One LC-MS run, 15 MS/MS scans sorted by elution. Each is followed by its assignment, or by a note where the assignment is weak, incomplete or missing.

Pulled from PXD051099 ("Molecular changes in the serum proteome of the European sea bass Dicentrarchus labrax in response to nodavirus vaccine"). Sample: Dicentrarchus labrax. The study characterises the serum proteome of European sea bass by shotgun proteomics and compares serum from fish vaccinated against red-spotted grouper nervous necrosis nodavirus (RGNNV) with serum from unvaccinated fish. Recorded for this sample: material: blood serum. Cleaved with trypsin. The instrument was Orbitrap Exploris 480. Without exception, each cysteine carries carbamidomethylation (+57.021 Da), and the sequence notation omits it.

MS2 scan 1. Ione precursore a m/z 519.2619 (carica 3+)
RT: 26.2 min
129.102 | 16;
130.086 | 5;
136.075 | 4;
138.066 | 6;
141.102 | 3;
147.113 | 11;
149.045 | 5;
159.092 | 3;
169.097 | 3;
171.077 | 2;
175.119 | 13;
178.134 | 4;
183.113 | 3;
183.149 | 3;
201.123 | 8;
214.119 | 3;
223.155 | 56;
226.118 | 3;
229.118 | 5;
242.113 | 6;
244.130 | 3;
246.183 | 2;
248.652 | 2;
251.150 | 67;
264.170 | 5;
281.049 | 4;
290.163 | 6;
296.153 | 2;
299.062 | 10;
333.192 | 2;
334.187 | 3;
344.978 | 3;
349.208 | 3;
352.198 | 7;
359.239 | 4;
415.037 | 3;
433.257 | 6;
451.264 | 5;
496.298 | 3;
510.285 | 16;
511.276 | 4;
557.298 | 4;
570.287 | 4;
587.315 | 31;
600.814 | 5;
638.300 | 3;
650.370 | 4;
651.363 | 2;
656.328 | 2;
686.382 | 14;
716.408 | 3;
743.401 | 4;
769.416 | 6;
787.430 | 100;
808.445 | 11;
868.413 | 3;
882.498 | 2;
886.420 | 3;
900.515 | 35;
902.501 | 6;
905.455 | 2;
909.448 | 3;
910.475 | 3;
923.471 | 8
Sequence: APID(-18.01)KYETCHLAR (30%)
Fragment ions:
- y1, 175.119
- y3, 359.239
- y4, 496.298
- y4^2, 248.652
- y5, 656.328
- y7, 886.420
- b2, 169.097
- y7-18, 868.413
- b3-18, 264.170
- a2, 141.102
- Y immonium, 136.075

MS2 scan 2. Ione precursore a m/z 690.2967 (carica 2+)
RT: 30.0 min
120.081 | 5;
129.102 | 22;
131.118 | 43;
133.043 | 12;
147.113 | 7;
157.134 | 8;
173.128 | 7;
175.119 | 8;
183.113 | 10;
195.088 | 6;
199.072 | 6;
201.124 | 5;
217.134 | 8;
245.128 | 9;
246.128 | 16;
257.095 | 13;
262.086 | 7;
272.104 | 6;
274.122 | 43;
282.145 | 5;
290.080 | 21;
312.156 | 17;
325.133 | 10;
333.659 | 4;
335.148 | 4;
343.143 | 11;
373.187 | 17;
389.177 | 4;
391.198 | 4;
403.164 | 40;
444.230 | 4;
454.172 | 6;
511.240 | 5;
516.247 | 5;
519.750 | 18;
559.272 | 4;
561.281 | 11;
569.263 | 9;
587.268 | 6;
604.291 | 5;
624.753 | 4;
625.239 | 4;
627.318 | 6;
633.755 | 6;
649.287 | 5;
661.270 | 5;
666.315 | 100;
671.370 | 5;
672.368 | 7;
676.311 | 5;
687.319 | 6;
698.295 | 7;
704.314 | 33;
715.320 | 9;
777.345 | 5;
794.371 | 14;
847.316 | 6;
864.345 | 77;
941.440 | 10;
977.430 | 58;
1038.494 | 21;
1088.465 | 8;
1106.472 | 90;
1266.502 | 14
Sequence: LCELCKGD(-18.01)CSR (50%) / LCELCKGDCS(-18.01)R (35%)
Fragment ions under the best match:
- y1, 175.119
- y6, 704.314
- y7, 864.345
- y8, 977.430
- y9, 1106.472
- y10, 1266.502
- y10^2, 633.755
- b2, 274.122
- b3, 403.164
- b4, 516.247
- y7-17, 847.316
- y9-18, 1088.465
- y10-18^2, 624.753
- y10-17^2, 625.239
- a2, 246.128
- internal CE-28, 262.086
- internal CE, 290.080
- C(cam) immonium, 133.043

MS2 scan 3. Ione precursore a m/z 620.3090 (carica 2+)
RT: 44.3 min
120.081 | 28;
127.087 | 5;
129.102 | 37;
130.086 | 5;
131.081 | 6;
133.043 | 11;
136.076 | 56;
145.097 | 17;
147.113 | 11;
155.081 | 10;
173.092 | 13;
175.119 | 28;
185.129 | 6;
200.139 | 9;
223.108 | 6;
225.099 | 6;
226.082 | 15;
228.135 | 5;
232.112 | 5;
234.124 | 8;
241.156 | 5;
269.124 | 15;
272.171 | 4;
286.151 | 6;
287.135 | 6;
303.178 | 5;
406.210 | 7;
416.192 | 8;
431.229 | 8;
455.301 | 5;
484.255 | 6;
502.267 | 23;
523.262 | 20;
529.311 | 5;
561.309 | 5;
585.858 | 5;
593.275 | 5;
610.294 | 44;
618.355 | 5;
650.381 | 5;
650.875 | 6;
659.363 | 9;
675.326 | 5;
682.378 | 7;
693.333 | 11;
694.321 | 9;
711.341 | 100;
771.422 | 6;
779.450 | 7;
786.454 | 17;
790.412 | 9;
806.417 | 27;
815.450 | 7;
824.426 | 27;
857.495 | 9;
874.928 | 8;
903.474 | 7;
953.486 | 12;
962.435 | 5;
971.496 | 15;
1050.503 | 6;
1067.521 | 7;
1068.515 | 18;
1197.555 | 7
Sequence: no confident match

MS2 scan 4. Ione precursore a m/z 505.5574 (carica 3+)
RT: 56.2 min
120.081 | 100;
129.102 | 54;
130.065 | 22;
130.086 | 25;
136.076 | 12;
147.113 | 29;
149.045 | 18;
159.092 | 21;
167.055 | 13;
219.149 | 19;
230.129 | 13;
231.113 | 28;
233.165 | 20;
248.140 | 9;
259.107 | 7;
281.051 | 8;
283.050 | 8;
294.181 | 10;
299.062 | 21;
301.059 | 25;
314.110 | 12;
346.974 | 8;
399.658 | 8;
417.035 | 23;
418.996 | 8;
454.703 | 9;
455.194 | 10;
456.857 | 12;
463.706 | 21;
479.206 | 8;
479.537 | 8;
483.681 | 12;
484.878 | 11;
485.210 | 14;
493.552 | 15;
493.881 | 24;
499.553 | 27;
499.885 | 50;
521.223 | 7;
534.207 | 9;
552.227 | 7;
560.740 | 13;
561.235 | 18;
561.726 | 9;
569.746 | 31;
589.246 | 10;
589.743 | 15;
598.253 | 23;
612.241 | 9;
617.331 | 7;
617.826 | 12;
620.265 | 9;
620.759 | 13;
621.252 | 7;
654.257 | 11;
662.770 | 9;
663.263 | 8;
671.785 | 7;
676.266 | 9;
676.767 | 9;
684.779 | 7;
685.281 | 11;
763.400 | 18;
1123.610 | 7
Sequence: QFTPDVQEAWQK and a calcium ion in place of two protons (+37.947 Da), position not fixed by the fragments (40%)
Fragment ions:
- y1, 147.113
- y8^2, 521.223
- y9^2, 569.746
- y10^2, 620.265
- y1-18, 129.102
- y1-17, 130.086
- y9-18^2, 560.740
- y9-17^2, 561.235
- y11-17^2, 685.281
- b2-17, 259.107
- a2, 248.140
- precursor-18^3, 499.553
- precursor-17^3, 499.885
- F immonium, 120.081
- W immonium, 159.092

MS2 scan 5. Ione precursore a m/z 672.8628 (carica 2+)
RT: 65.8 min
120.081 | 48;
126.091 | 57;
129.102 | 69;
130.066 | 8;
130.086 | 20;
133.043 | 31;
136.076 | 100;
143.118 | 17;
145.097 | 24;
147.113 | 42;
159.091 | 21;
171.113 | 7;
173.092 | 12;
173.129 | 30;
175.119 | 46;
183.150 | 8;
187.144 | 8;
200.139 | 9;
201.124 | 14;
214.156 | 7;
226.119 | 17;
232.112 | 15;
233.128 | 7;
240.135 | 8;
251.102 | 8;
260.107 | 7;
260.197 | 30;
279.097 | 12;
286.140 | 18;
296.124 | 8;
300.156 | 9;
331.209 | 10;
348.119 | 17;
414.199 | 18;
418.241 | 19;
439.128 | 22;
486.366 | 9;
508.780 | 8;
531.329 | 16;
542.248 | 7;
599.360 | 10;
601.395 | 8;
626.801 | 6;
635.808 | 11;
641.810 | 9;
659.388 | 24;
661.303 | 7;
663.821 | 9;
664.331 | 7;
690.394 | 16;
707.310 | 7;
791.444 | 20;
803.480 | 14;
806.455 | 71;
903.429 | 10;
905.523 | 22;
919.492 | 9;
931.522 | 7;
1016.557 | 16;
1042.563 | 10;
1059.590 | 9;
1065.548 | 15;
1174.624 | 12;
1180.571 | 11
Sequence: (+42.01)-KDQQMADLILK (85%) / K(+42.01)DQQMADLILK (5%)
Fragment ions under the best match:
- y1, 147.113
- y2, 260.197
- y4, 486.366
- y5, 601.395
- y7, 803.480
- y8, 931.522
- y9, 1059.590
- y10, 1174.624
- b1, 171.113
- b2, 286.140
- b3, 414.199
- y1-18, 129.102
- y1-17, 130.086
- y9-17, 1042.563
- a1, 143.118

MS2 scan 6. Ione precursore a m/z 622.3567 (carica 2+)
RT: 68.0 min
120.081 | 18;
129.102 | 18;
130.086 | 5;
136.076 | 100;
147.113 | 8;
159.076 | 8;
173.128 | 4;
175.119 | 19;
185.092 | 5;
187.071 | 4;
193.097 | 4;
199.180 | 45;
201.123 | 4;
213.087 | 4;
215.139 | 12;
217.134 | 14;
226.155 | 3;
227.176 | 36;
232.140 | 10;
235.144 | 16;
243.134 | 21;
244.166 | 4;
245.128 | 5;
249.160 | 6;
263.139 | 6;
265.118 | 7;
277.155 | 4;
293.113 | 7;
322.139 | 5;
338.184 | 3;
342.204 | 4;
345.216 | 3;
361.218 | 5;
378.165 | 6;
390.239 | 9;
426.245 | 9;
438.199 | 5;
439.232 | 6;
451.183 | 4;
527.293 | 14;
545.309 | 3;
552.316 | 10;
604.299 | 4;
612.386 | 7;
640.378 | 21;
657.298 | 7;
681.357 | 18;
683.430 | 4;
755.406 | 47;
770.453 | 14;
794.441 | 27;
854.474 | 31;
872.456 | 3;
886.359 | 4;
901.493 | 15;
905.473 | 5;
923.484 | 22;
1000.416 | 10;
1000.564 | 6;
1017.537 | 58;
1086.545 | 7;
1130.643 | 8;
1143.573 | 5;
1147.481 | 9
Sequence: ILYVDLTAT(-18.01)PR (85%)
Fragment ions:
- y1, 175.119
- y4, 426.245
- y5, 527.293
- y6, 640.378
- y7, 755.406
- y8, 854.474
- y9, 1017.537
- b2, 227.176
- b3, 390.239
- y3-17, 338.184
- a2, 199.180
- internal LT, 215.139
- internal YV-28, 235.144
- internal LY-28, 249.160
- internal YV, 263.139
- internal LY, 277.155
- internal YVD, 378.165
- Y immonium, 136.076

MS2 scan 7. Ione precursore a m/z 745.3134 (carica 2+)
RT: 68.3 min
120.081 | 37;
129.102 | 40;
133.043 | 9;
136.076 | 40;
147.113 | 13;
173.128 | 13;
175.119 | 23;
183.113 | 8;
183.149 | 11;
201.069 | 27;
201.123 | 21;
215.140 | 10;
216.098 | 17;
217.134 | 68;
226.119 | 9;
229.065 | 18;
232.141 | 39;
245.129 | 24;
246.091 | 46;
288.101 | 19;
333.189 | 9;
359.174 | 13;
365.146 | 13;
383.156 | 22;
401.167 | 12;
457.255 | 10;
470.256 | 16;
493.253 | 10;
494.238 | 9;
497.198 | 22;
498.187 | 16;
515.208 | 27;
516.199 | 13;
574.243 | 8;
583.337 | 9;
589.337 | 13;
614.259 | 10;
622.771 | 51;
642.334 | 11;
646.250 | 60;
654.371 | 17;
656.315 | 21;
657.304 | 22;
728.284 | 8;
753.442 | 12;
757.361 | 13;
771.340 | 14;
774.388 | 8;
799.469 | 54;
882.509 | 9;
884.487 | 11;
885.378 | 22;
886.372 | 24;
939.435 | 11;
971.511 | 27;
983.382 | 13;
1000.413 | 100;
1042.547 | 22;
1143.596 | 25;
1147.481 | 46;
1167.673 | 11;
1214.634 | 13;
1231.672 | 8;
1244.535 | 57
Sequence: MNPFNN(+0.98)DYFNGR (60%) / MNPFNNDYFN(+0.98)GR (20%) / MNPFN(+0.98)NDYFNGR (15%)
Fragment ions under the best match:
- y1, 175.119
- y2, 232.141
- y4, 493.253
- y5, 656.315
- y6, 771.340
- y7, 886.372
- y8, 1000.413
- y9, 1147.481
- y9^2, 574.243
- y10, 1244.535
- y10^2, 622.771
- b2, 246.091
- y8-17, 983.382
- y10-17^2, 614.259
- b2-17, 229.065
- internal NPF, 359.174
- F immonium, 120.081
- Y immonium, 136.076

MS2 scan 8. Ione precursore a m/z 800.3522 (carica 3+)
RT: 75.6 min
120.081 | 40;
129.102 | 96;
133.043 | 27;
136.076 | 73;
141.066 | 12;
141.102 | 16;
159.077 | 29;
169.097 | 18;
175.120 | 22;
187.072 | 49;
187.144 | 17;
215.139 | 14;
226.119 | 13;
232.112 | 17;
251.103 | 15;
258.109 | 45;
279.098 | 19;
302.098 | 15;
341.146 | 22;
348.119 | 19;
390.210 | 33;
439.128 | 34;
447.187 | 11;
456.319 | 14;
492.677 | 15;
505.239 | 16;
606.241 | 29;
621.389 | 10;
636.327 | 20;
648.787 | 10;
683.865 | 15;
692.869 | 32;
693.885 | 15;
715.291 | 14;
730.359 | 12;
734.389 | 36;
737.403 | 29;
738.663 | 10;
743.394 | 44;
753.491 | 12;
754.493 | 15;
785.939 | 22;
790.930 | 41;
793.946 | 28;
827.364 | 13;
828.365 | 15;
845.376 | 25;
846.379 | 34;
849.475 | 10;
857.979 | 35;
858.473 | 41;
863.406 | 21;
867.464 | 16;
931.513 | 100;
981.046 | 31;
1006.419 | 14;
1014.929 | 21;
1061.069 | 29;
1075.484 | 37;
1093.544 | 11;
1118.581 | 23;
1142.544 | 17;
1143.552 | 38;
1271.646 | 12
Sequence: GEALTEETDVQLPDNMIDGSAR + a potassium ion in place of a proton (+37.956 Da) (site open) (40%)
Fragment ions:
- y1, 175.120
- y4, 390.210
- y5, 505.239
- y8, 863.406
- y10, 1075.484
- y18^2, 1014.929
- b2, 187.072
- b3, 258.109
- y8-17, 846.379
- y18-17^2, 1006.419
- a2, 159.077

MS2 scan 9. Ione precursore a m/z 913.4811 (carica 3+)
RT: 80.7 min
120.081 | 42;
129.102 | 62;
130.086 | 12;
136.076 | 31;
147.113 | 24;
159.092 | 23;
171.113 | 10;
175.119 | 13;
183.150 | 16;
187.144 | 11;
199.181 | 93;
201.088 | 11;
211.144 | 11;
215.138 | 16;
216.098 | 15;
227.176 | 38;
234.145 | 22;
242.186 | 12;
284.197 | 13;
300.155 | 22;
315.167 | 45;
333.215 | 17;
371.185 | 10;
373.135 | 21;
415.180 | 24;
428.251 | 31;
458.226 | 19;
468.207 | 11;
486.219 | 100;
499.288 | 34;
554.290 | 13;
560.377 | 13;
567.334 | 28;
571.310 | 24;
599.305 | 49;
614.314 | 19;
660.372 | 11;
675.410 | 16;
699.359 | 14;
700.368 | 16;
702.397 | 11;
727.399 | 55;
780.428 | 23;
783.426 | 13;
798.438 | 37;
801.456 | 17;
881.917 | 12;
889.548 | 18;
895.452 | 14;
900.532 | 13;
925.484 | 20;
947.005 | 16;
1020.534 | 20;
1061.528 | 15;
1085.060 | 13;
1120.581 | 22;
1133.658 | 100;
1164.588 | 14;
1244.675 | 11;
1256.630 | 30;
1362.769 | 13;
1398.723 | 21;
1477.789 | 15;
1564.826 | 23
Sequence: LLGSQAEFSQLSN(+0.98)TQPFTIDKVVSK (95%)
Fragment ions:
- y1, 147.113
- y2, 234.145
- y3, 333.215
- y5, 560.377
- y6, 675.410
- y8, 889.548
- y10, 1133.658
- y10^2, 567.334
- y12, 1362.769
- y13, 1477.789
- y14, 1564.826
- y17^2, 947.005
- y18^2, 1020.534
- y19^2, 1085.060
- y20^2, 1120.581
- y23^2, 1256.630
- b2, 227.176
- b3, 284.197
- b5, 499.288
- b7, 699.359
- b10, 1061.528
- y1-18, 129.102
- y1-17, 130.086
- y11-17, 1244.675
- a2, 199.181
- internal LG, 171.113
- internal TI-28, 187.144
- internal AE, 201.088
- internal TI, 215.138
- internal SQ, 216.098
- F immonium, 120.081

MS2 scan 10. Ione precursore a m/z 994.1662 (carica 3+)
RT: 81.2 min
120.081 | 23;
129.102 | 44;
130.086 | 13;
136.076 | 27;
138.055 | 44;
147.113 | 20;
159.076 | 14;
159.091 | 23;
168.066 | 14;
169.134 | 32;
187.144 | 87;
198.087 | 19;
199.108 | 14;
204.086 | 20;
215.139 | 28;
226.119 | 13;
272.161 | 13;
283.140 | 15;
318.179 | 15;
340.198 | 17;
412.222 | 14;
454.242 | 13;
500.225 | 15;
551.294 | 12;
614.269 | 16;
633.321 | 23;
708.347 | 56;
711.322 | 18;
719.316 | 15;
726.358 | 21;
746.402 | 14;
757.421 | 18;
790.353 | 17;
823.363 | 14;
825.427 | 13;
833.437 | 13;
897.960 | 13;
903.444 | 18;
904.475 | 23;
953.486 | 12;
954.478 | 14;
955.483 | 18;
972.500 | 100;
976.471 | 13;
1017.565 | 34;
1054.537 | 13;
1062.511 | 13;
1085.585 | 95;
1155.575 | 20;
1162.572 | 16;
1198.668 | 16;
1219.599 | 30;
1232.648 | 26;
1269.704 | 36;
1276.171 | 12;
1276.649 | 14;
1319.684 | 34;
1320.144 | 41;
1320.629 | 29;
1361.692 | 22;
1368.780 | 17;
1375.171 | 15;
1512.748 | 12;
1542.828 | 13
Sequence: TLQSINSLVDDGPKDEITTQVW(+15.99)TFTR (35%)
Fragment ions:
- y5, 726.358
- y6, 825.427
- y7, 953.486
- y8, 1054.537
- y9, 1155.575
- y12, 1512.748
- y15^2, 897.960
- y16^2, 955.483
- y18^2, 1062.511
- y20^2, 1162.572
- y21^2, 1219.599
- b2, 215.139
- y5-18, 708.347
- y24-17^2, 1375.171
- b4-18, 412.222
- b17-18^2, 904.475
- a2, 187.144
- F immonium, 120.081
- W immonium, 159.091

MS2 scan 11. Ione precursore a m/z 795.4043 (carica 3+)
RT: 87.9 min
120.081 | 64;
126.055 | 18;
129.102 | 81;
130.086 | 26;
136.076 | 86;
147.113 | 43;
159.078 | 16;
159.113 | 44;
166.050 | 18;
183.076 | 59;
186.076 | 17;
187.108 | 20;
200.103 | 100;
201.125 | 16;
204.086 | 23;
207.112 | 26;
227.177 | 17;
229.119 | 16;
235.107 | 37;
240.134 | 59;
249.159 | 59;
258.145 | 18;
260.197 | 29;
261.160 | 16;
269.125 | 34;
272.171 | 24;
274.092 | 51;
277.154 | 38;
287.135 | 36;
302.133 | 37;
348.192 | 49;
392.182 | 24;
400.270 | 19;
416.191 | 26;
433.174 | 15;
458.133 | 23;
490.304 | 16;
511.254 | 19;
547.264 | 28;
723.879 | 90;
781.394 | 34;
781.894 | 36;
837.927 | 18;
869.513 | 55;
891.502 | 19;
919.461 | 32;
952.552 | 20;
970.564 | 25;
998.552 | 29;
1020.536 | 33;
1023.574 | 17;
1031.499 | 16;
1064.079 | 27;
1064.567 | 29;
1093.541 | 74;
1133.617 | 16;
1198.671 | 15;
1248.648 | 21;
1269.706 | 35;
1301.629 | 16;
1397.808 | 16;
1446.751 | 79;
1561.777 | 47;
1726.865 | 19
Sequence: AQSFIYIDPTN(+0.98)IEESKTWLK (98%)
Fragment ions:
- y1, 147.113
- y2, 260.197
- y7, 891.502
- y8, 1020.536
- y9, 1133.617
- y10, 1248.648
- y12, 1446.751
- y12^2, 723.879
- y13, 1561.777
- y13^2, 781.394
- y14^2, 837.927
- b2, 200.103
- b3, 287.135
- y1-18, 129.102
- y1-17, 130.086
- b2-17, 183.076
- b3-18, 269.125
- b4-18, 416.191
- internal ID-28, 201.125
- internal SF-28, 207.112
- internal ID, 229.119
- internal SF, 235.107
- internal IY-28, 249.159
- internal FI, 261.160
- internal IY, 277.154
- internal SFI, 348.192
- internal YID, 392.182
- internal SFIY, 511.254
- F immonium, 120.081
- Y immonium, 136.076
- y13^2 M+1, 781.894

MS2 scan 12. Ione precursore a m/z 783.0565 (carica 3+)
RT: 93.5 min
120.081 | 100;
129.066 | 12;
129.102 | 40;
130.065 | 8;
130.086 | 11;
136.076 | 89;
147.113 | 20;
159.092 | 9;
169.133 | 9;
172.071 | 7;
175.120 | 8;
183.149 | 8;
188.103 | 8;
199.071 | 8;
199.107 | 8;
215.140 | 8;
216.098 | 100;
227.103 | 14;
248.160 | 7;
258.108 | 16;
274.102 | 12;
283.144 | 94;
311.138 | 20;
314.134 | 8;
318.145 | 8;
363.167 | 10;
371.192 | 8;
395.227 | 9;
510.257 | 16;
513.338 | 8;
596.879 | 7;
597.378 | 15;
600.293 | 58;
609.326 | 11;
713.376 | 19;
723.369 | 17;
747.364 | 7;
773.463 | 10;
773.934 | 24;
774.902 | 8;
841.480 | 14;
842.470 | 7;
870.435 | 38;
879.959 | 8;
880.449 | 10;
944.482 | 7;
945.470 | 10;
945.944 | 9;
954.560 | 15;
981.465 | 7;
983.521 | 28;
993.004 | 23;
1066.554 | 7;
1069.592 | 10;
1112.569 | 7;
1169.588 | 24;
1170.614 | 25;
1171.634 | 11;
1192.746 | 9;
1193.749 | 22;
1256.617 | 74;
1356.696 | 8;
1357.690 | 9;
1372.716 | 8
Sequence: KVAPRNGLEIMDGQNDVSEFK (35%)
Fragment ions:
- y1, 147.113
- y4, 510.257
- y5, 609.326
- y1-18, 129.102
- y1-17, 130.086
- F immonium, 120.081

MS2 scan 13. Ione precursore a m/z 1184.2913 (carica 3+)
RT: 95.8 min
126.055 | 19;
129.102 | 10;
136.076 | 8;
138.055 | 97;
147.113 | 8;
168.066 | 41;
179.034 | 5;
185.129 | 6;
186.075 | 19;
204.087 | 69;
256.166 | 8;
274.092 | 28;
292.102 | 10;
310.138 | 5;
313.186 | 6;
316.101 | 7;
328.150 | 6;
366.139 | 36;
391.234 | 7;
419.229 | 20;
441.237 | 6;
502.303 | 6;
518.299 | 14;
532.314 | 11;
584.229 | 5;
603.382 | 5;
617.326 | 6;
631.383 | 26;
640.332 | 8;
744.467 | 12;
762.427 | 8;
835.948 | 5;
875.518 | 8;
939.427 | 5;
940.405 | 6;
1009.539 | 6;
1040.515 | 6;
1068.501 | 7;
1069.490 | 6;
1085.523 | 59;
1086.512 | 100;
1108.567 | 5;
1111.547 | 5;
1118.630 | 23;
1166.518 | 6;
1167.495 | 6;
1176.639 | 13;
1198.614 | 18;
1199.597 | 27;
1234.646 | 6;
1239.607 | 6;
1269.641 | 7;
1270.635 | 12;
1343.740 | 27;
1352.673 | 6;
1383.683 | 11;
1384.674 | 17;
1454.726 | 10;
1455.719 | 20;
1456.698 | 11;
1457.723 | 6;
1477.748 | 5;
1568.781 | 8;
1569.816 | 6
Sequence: IAAYLVLMKDPQPTELAQLANALPN(+0.98)EQDQQVK (45%) / IAAYLVLMKDPQPTELAQLANALPNEQ(+0.98)DQQVK (45%) / IAAYLVLMKDPQPTELAQLANALPNEQDQQVK with an M+1 precursor (5%)
Fragment ions under the best match:
- y1, 147.113
- y4, 502.303
- y5, 617.326
- y9, 1086.512
- y10, 1199.597
- y11, 1270.635
- y12, 1384.674
- y13, 1455.719
- y14, 1568.781
- b2, 185.129
- b3, 256.166
- b4, 419.229
- b5, 532.314
- b6, 631.383
- b7, 744.467
- b8, 875.518
- b10, 1118.630
- b12, 1343.740
- b15^2, 835.948
- b22^2, 1176.639
- y1-18, 129.102
- y9-18, 1068.501
- y9-17, 1069.490
- b14-18^2, 762.427
- a4, 391.234
- internal PTE-18, 310.138
- internal LAQ, 313.186
- internal PTE, 328.150
- internal PTEL, 441.237
- internal PTELAQ, 640.332
- Y immonium, 136.076

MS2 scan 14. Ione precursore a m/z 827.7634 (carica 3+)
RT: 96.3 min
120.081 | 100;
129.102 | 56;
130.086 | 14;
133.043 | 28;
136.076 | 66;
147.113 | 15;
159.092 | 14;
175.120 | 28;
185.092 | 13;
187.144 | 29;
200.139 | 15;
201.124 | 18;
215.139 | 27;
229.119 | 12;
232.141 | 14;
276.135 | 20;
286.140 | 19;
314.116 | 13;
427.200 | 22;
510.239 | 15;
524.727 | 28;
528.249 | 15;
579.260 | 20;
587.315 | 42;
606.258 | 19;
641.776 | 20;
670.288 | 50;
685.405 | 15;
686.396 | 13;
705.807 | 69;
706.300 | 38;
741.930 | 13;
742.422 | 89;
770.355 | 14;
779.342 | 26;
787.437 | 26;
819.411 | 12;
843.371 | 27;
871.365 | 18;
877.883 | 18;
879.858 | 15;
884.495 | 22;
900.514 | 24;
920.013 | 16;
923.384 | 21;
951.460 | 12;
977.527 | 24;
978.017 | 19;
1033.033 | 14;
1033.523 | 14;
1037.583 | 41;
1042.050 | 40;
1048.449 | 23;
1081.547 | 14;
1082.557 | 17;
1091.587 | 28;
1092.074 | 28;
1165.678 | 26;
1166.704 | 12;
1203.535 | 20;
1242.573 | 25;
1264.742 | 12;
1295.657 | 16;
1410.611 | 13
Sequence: AAITSWWEKIDVN(-17.03)EIGPQALTR (35%)
Fragment ions:
- y1, 175.120
- y6, 685.405
- y7, 742.422
- y10, 1081.547
- y12, 1295.657
- W immonium, 159.092
- y10 M+1, 1082.557

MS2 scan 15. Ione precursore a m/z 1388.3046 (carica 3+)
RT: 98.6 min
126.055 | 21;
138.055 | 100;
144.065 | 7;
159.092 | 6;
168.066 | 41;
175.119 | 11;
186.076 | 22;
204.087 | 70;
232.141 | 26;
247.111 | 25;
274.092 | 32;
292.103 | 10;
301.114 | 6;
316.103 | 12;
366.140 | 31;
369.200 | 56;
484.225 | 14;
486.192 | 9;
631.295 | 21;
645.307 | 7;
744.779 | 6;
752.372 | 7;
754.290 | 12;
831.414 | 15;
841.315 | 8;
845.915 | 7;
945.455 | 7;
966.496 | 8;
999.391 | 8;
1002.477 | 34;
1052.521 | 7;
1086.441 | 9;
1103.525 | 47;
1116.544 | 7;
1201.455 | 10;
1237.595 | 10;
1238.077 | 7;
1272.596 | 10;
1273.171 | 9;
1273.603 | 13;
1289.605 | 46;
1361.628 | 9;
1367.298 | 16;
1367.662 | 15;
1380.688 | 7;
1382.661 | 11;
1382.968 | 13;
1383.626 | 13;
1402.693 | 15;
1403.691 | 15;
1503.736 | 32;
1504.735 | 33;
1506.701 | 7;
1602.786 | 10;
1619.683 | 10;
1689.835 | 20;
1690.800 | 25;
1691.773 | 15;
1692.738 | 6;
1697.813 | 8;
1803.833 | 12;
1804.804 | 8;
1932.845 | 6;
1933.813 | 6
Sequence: DNQQMHSSASNGM(+15.99)TLALEQGDQ(+0.98)LSVTLWTGNSIFDHGR (25%) / DNQQMHSSASN(+0.98)GM(+15.99)TLALEQGDQLSVTLWTGNSIFDHGR (20%) / DNQQMHSSASNGM(+15.99)TLALEQGDQLSVTLWTGNSIFDHGR with an M+1 precursor (20%)
Fragment ions under the best match:
- y1, 175.119
- y2, 232.141
- y3, 369.200
- y4, 484.225
- y5, 631.295
- y7, 831.414
- y8, 945.455
- y9, 1002.477
- y10, 1103.525
- y11, 1289.605
- y11^2, 645.307
- y12, 1402.693
- y13, 1503.736
- y13^2, 752.372
- y14, 1602.786
- y15, 1689.835
- y17^2, 966.496
- y19^2, 1052.521
- y20^2, 1116.544
- y22^2, 1237.595
- b4, 486.192
- b6, 754.290
- b7, 841.315
- b9, 999.391
- b10, 1086.441
- y11-17, 1272.596
- b14-17^2, 744.779
- internal QGD, 301.114
- W immonium, 159.092
- y11-17 M+1, 1273.603
- y12 M+1, 1403.691
- y13 M+1, 1504.735